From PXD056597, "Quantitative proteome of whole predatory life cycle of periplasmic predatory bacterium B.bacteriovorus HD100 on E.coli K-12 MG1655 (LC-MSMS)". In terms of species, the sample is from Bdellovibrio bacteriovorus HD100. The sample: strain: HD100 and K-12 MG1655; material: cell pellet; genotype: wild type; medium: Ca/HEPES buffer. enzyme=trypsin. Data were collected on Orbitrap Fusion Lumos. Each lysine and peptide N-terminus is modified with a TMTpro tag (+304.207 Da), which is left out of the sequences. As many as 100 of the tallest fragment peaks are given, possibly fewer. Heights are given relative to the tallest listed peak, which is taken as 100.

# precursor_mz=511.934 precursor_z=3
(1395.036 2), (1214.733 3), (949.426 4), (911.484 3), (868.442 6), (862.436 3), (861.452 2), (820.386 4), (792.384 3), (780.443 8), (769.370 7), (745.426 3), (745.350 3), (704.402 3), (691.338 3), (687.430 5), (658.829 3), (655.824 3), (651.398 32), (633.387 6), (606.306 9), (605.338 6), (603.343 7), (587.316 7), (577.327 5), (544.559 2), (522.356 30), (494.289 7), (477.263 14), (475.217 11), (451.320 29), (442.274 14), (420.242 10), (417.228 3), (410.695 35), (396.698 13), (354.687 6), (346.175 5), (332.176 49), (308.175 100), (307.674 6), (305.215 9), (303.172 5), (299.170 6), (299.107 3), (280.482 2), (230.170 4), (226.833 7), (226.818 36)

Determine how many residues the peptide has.
Its length is 8 residues.

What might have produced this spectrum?
NGM[+15.9949]MEEAK [highly likely]; else NGMM[+15.9949]EEAK [less likely]

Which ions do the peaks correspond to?
intact tag	305.215
y1	451.320
y2	522.356
y3-H2O	633.387
y3	651.398
y4	780.443
y5	911.484

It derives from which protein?
Protein translocase subunit SecD (secD, Q6MKZ2), residues 361 to 368.